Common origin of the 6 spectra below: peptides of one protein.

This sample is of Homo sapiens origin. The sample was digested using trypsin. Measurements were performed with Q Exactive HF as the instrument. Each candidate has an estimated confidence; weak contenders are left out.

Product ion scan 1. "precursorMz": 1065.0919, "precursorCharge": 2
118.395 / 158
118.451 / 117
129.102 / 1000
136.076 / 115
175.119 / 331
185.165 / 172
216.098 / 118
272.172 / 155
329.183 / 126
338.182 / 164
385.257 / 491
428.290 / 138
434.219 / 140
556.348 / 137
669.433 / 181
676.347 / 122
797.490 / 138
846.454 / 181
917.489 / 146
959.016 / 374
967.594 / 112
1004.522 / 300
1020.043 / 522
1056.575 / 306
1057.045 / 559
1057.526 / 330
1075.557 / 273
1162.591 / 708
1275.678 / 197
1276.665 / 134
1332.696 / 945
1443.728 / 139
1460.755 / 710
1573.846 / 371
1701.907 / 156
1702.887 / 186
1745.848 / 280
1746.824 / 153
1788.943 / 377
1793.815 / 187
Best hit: LVKSQLQGLSASAGLLEQMR
Confidence: 0.99
Not ruled out: none
Peak identities: {"y1": 175.119, "a2": 185.165, "int. SQ": 216.098, "int. SQL": 329.183, "b4": 428.290, "y3": 434.219, "b5": 556.348, "b6": 669.433, "y5": 676.347, "b7": 797.490, "y7": 846.454, "y8": 917.489, "y18^2": 959.016, "b9": 967.594, "y9": 1004.522, "parent-17^2": 1056.575, "y10": 1075.557, "y11": 1162.591, "y12": 1275.678, "y13": 1332.696, "y14-17": 1443.728, "y14": 1460.755, "y15": 1573.846, "y16": 1701.907, "y17": 1788.943}

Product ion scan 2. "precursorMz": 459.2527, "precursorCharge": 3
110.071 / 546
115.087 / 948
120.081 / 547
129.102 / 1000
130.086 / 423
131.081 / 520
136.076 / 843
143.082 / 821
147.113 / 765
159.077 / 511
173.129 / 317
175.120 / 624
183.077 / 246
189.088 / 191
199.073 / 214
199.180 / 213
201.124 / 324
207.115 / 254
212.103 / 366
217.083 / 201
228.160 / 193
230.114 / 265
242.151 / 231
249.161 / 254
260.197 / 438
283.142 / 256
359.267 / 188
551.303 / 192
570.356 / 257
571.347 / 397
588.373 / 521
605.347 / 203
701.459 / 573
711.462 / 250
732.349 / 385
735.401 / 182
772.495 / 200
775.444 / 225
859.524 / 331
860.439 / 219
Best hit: AASASESALQTVIK
Confidence: 0.99
Not ruled out: none
Peak identities: {"a2": 115.087, "y1-18": 129.102, "y1-17": 130.086, "int. AS-28": 131.081, "b2": 143.082, "y1": 147.113, "int. AS": 159.077, "int. TV-28": 173.129, "int. SE-28": 189.088, "int. SE-18": 199.073, "int. TV": 201.124, "b3-18": 212.103, "int. SE": 217.083, "b3": 230.114, "int. LQ": 242.151, "y2": 260.197, "b4-18": 283.142, "y3": 359.267, "y5-18": 570.356, "y5-17": 571.347, "y5": 588.373, "y6": 701.459, "y7": 772.495, "y8": 859.524}

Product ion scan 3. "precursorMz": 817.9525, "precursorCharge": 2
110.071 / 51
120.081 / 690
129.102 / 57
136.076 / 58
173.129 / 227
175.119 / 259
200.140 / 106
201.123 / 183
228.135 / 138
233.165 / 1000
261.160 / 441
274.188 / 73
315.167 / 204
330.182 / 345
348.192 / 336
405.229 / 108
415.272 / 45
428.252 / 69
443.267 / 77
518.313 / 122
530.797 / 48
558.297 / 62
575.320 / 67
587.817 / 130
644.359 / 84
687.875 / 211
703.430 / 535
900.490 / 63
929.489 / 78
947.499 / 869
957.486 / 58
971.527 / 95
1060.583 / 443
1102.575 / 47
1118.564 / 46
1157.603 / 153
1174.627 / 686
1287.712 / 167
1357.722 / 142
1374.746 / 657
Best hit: FISLNIEDGKLMVR
Confidence: 0.99
Not ruled out: none
Peak identities: {"Imm-F": 120.081, "int. IS-28": 173.129, "y1": 175.119, "int. LN-28": 200.140, "int. IS": 201.123, "int. LN": 228.135, "a2": 233.165, "b2": 261.160, "y2": 274.188, "int. SLN": 315.167, "b3-18": 330.182, "b3": 348.192, "y3": 405.229, "int. ISLN": 428.252, "b4-18": 443.267, "y4": 518.313, "y9^2": 530.797, "b5-17": 558.297, "b5": 575.320, "y10^2": 587.817, "y11^2": 644.359, "y12^2": 687.875, "y6": 703.430, "y8-18": 929.489, "y8": 947.499, "y9": 1060.583, "y10-17": 1157.603, "y10": 1174.627, "y11": 1287.712, "y12-17": 1357.722, "y12": 1374.746}

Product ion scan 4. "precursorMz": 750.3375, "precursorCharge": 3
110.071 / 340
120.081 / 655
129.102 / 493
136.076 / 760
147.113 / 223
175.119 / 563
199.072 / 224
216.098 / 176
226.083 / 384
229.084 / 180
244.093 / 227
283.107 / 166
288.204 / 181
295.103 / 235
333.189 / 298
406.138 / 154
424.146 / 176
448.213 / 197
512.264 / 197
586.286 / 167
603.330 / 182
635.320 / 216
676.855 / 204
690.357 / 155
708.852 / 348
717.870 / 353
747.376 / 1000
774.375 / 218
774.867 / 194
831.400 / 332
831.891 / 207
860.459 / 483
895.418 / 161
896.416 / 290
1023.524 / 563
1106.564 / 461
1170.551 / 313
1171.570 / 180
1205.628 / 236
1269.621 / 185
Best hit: ENGGTENMFVM[Oxidation]YLGNKDASR
Confidence: 0.99
Not ruled out: none
Peak identities: {"Imm-F": 120.081, "Imm-Y": 136.076, "y1": 175.119, "a2": 216.098, "b2-18": 226.083, "b2": 244.093, "b3-18": 283.107, "y3": 333.189, "y4": 448.213, "y9^2": 512.264, "y11^2": 635.320, "y12-64^2": 676.855, "y6": 690.357, "y12^2": 708.852, "y7": 747.376, "y13^2": 774.375, "y14^2": 831.400, "y8": 860.459, "y9": 1023.524, "y10-64": 1106.564, "y10": 1170.551, "y11-64": 1205.628, "y11": 1269.621}

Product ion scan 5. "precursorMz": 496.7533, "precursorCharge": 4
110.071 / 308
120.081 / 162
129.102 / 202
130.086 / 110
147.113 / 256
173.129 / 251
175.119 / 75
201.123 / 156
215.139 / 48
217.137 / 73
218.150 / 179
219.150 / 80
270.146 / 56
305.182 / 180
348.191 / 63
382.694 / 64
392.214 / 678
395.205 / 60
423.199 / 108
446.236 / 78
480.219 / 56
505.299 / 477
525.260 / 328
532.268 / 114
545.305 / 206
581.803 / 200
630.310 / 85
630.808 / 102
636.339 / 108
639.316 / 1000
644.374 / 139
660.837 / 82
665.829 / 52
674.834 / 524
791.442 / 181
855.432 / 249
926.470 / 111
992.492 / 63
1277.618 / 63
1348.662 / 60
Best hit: DGLHGIQRGDIDAMISSAK
Confidence: 0.99
Not ruled out: none
Peak identities: {"Imm-H": 110.071, "y1-18": 129.102, "y1-17": 130.086, "y1": 147.113, "y2-17": 201.123, "y2": 218.150, "y3": 305.182, "y4": 392.214, "a4": 395.205, "b4": 423.199, "b5": 480.219, "y5": 505.299, "b10^2": 525.260, "b11^2": 581.803, "b12-18^2": 630.310, "b12-17^2": 630.808, "y6": 636.339, "b12^2": 639.316, "b13-18^2": 665.829, "b13^2": 674.834, "y18-17^2": 926.470, "b12": 1277.618, "b13": 1348.662}

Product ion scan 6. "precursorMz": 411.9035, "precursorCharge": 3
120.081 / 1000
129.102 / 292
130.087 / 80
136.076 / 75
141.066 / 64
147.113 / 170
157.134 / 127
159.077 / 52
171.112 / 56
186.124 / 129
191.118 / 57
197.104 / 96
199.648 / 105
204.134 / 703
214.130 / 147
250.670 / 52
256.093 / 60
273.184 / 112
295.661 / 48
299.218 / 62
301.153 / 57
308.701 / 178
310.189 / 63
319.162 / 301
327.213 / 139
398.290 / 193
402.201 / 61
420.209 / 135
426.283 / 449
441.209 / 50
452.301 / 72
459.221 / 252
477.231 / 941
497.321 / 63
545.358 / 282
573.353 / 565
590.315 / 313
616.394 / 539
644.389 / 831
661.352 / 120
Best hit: GRLVFALGTDGK
Confidence: 0.99
Not ruled out: none
Peak identities: {"Imm-F": 120.081, "y1-18": 129.102, "y1-17": 130.087, "int. GT-18": 141.066, "y1": 147.113, "int. GT": 159.077, "int. LG": 171.112, "y2-18": 186.124, "b2-17": 197.104, "y2": 204.134, "b2": 214.130, "y6^2": 295.661, "a3": 299.218, "y3-18": 301.153, "b3-17": 310.189, "y3": 319.162, "b3": 327.213, "a4": 398.290, "y4-18": 402.201, "y4": 420.209, "b4": 426.283, "y5-18": 459.221, "y5": 477.231, "a5": 545.358, "b5": 573.353, "y6": 590.315, "a6": 616.394, "b6": 644.389, "y7": 661.352}

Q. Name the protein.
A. Laminin subunit alpha-3 (LAMA3, Q16787).